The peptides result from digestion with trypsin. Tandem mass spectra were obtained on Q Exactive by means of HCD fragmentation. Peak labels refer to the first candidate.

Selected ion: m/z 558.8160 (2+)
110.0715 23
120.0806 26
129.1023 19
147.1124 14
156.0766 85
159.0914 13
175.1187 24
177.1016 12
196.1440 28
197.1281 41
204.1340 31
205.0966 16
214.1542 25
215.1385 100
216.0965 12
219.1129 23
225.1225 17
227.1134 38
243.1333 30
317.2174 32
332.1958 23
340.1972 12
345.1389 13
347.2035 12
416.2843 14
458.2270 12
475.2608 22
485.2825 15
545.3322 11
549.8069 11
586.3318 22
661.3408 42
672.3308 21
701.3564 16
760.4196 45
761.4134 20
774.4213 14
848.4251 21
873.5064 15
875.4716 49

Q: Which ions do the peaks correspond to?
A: 175.12 is y1 +R, 347.20 is y3 +AT, 475.26 is y4 +Q, 661.34 is y5 +W, 774.42 is y6 +L, 875.47 is y7 +T, 225.12 is b2-NH3, 214.15 is a2, 549.81 is parent-H2O++, 159.09 is Imm-W

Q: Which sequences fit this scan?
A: QLTLWQATR (90%)